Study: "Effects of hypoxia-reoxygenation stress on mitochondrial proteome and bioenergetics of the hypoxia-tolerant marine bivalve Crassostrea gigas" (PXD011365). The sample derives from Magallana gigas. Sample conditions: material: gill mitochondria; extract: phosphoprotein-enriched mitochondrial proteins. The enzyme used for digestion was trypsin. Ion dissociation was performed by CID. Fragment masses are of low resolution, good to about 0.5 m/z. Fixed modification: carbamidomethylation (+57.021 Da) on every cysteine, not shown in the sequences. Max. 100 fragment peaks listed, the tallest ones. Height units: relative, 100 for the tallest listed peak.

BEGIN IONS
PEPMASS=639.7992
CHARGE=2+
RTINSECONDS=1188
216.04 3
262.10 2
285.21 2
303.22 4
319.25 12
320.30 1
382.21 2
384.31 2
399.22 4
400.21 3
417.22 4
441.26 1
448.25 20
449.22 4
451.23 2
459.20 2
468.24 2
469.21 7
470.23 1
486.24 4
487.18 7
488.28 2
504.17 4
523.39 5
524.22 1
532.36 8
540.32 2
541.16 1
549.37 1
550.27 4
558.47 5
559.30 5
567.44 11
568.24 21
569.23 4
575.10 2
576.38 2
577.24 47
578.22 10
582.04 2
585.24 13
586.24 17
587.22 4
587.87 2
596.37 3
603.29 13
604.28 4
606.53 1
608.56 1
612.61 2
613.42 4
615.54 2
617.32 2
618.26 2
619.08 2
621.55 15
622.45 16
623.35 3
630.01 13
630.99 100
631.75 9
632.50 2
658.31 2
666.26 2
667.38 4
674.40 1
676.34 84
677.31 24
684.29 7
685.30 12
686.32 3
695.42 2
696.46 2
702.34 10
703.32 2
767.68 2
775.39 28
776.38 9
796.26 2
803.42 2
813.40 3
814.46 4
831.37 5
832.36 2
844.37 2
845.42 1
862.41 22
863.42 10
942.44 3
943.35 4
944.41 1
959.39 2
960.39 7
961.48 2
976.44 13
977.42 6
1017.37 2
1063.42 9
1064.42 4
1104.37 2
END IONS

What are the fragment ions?
262.10	y2
319.25	y3
448.25	y4
577.24	y5
676.34	y6
775.39	y7
862.41	y8
976.44	y9
1063.42	y10
568.24	y11(2+)
596.37	y12(2+)
216.04	b3
303.22	b4
417.22	b5
504.17	b6
603.29	b7
702.34	b8
831.37	b9
960.39	b10
1017.37	b11
658.31	y6-H2O
844.37	y8-H2O
399.22	b5-H2O
486.24	b6-H2O
487.18	b6-NH3
585.24	b7-H2O
586.24	b7-NH3
684.29	b8-H2O
685.30	b8-NH3
813.40	b9-H2O
814.46	b9-NH3
942.44	b10-H2O
943.35	b10-NH3
630.99	p-H2O(2+)
449.22	y4 M+1
488.28	b6-NH3 M+1
578.22	y5 M+1
587.22	b7-NH3 M+1
604.28	b7 M+1
677.31	y6 M+1
686.32	b8-NH3 M+1
703.32	b8 M+1
776.38	y7 M+1
832.36	b9 M+1
863.42	y8 M+1
944.41	b10-NH3 M+1
961.48	b10 M+1
977.42	y9 M+1
1064.42	y10 M+1

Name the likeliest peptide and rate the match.
  SGASNSVVEEGSR | 99%

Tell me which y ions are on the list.
y2, y3, y4, y5, y6, y7, y8, y9, y10, y11 and y12.